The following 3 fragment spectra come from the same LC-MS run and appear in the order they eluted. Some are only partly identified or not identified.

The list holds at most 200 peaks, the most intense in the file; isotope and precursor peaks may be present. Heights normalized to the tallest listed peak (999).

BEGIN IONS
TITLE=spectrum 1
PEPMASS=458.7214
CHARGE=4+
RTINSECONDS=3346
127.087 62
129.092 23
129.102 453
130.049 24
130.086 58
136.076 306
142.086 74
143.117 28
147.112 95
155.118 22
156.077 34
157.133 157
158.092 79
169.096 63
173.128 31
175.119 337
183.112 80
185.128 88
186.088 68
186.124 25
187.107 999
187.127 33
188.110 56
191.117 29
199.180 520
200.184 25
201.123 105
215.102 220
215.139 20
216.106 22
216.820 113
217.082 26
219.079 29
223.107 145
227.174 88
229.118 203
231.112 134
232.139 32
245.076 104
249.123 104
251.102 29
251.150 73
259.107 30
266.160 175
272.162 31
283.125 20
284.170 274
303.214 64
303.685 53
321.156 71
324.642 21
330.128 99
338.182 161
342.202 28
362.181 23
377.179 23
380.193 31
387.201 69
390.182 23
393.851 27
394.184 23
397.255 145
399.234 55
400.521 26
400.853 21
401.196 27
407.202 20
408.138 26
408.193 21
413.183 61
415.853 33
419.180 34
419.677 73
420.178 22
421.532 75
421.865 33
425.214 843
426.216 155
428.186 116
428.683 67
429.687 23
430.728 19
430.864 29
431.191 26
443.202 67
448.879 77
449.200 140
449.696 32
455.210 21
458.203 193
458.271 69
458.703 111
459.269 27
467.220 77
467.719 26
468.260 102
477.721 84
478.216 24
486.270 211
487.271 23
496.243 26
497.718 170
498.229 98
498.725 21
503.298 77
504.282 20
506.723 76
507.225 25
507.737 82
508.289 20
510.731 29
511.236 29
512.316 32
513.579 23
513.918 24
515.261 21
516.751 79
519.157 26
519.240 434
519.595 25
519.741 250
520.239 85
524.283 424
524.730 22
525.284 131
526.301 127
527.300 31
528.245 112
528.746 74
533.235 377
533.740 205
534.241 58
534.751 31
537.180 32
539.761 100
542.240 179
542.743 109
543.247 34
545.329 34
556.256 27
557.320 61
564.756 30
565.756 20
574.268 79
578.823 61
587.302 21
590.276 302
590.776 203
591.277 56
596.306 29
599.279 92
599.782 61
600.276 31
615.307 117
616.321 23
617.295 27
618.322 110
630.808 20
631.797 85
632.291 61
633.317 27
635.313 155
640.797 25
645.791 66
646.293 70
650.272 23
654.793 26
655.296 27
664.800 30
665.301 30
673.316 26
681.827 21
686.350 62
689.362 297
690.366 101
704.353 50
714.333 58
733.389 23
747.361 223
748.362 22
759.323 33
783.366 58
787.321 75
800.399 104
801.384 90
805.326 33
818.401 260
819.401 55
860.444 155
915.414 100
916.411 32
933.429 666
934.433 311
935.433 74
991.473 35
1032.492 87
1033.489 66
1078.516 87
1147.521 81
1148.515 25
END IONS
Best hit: unknown

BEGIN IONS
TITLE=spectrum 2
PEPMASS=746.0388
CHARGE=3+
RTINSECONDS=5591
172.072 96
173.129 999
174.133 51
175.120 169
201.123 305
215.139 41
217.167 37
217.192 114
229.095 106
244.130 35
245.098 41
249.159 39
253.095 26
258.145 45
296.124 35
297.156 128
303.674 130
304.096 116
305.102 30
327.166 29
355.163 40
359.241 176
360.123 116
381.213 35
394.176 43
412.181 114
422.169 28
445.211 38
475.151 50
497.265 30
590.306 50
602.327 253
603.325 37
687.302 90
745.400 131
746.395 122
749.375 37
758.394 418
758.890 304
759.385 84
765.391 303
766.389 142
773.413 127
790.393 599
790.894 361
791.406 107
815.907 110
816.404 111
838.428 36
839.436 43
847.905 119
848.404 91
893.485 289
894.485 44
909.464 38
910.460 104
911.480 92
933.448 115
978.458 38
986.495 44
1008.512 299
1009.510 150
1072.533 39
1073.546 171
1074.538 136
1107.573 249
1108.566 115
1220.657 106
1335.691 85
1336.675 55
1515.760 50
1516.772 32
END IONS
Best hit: no reliable match

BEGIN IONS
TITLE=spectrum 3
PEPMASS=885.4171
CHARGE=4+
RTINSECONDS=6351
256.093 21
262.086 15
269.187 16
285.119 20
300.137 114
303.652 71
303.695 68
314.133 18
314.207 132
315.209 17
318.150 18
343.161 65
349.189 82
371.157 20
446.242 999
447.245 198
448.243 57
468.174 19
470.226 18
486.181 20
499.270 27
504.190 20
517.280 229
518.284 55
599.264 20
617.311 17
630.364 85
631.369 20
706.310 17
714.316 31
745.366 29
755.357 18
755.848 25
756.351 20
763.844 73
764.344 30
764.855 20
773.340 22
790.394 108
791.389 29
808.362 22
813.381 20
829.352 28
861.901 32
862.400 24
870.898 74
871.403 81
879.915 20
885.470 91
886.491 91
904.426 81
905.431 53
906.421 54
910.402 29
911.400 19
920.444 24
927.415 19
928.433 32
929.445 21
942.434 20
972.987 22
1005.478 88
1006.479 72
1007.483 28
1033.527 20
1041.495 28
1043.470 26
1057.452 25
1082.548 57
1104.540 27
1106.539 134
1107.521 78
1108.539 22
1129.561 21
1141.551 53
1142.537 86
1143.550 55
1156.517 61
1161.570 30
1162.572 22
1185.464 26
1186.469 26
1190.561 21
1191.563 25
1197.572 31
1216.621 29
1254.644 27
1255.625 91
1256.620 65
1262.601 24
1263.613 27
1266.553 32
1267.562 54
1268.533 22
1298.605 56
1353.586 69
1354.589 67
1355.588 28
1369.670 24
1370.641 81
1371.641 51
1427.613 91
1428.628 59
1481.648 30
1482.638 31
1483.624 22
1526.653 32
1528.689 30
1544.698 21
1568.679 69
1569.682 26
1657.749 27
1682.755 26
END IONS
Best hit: TIVFN[Deamidated]TNHDVLDGTETVISGASC[Carbamidomethyl]TTNC[Carbamidomethyl]LAPMAK - tentative; or TIVFNTN[Deamidated]HDVLDGTETVISGASC[Carbamidomethyl]TTNC[Carbamidomethyl]LAPMAK - tentative
Fragment annotation for the leading candidate: 446.242 -> y4, 517.280 -> y5, 447.245 -> y4 isotope, 1106.539 -> y10, 314.207 -> b3, 300.137 -> int(APM), 790.394 -> y7, 1255.625 -> b11, 1005.478 -> y9, 1142.537 -> b10, 630.364 -> y6, 349.189 -> y3, 871.403 -> b16-H2O++ isotope, 1370.641 -> b12, 904.426 -> y8, 870.898 -> b16-H2O++, 1006.479 -> y9 isotope, 1353.586 -> y12, 1568.679 -> y15, 1354.589 -> y12 isotope, 1256.620 -> b11 isotope, 518.284 -> y5 isotope, 1267.562 -> b24++, 905.431 -> y8 isotope, 1371.641 -> b12 isotope, 928.433 -> b8, 1266.553 -> y11, 1481.648 -> y14, 1007.483 -> y9 2nd isotope, 1355.588 -> y12 2nd isotope, 1657.749 -> b15, 1569.682 -> y15 isotope, 1043.470 -> b9, 755.848 -> b14-H2O++, 920.444 -> b17-H2O++, 1190.561 -> y23-NH3++, 756.351 -> b14-H2O++ isotope, 631.369 -> y6 isotope, 879.915 -> b16++, 315.209 -> b3 isotope, 262.086 -> int(C[Carbamidomethyl]T)

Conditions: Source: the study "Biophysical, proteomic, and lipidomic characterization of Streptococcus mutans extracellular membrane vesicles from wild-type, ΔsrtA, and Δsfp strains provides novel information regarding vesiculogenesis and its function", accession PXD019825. Sample: Streptococcus mutans serotype C. Experimental condition: material: cytoplasmic membrane; medium: Terleckyj defined medium; genotype: wild type. The digestion used trypsin. Note that the instrument was Q Exactive HF.